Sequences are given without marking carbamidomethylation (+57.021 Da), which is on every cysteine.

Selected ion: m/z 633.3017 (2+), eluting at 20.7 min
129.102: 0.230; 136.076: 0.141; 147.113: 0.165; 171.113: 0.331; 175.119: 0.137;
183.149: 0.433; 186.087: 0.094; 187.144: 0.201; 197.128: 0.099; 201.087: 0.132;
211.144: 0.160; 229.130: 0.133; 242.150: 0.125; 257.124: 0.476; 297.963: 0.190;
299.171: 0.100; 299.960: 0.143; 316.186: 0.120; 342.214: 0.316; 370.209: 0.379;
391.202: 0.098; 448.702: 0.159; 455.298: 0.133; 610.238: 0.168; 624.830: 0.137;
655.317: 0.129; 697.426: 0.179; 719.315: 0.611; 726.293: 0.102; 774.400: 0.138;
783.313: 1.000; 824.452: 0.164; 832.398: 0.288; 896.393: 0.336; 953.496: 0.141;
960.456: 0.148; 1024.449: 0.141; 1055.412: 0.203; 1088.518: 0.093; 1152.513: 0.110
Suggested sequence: IGAGAIGEM(ox)M(ox)AGR, confident, 99%
Mods: oxidation on M9 and oxidation on M10 | Formula: C50H88N16O18S2 | Monoisotopic mass: 1264.5904 Da | Bonds covered: 8 of 12 | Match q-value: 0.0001 | Protein match: Carbohydrate ABC transporter, N-acetylglucosamine/diacetylchitobiose-binding protein (ngcE, A0A126XXW1) | Neutral mass: 1264.589 Da
Peak assignments: b2 (171.113), y1 (175.119), int. GAG (186.087), b3 (242.150), int. GAGA (257.124), b4 (299.171), a5 (342.214), b5 (370.209), y8 2+ (448.702), y7-CH4SO (719.315), y6 (726.293), y7 (783.313), y8-CH4SO (832.398), y8 (896.393), y10-CH4SO (960.456), y10 (1024.449), y12-CH4SO (1088.518), y12 (1152.513)

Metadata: Proteins were proteolysed with trypsin. MS/MS on Orbitrap Exploris 480, fragmentation by HCD.